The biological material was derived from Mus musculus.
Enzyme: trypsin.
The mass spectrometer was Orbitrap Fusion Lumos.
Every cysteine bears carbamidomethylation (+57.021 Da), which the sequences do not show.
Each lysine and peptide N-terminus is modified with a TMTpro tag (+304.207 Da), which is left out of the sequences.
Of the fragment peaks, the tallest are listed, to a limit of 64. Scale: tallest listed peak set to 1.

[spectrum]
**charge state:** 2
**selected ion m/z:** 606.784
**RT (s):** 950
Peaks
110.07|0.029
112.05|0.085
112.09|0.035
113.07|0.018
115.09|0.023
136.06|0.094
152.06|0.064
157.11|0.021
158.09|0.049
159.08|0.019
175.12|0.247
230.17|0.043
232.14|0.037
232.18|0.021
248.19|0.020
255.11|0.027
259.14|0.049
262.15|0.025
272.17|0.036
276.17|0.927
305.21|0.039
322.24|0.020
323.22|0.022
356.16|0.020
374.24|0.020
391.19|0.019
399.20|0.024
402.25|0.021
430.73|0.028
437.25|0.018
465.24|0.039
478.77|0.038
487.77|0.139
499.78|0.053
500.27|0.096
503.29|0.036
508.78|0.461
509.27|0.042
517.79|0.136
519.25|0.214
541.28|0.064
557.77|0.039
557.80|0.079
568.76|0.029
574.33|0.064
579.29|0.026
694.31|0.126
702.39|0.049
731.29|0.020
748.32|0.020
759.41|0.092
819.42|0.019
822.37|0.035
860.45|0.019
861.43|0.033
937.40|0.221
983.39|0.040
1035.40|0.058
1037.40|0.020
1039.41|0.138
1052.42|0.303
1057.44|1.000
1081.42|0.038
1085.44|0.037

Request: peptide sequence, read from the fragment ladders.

For precursor m/z 606.784 and charge 2+: neutral mass 1211.553 Da.

y-ion series, C-terminus onward, starting at 19.018 (water plus a proton):
y1 175.12: +156.10 = R
y2 276.17: +101.05 = T
y3 391.19: +115.02 = D
y4 519.25: +128.06 = Q
y6 748.32: +229.07 = a gap that could be D + N
Last y ion to MH+: 464.24 = C(+57.02) with the terminal +304.21

b series, read from the N-terminus, starting from a proton (1.007):
b1 465.24: +464.23 = C(+57.02) with the terminal +304.21
b2 579.29: +114.05 = N
b3 694.31: +115.02 = D
b4 822.37: +128.06 = Q
b5 937.40: +115.03 = D
Step from the final b ion to the whole peptide (MH+ - H2O): 257.15 = a gap that could be R + T

The matching peptide is CNDQDTR; 1211.553 Da is its calculated mass.

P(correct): 0.99
Identified fragments: 112.09 -> imm R-NH3, 157.11 -> y1-H2O, 158.09 -> y1-NH3, 175.12 -> y1, 259.14 -> y2-NH3, 276.17 -> y2, 305.21 -> whole tag, 391.19 -> y3, 437.25 -> a1, 465.24 -> b1, 519.25 -> y4, 579.29 -> b2, 694.31 -> b3, 731.29 -> y6-NH3, 748.32 -> y6, 822.37 -> b4, 937.40 -> b5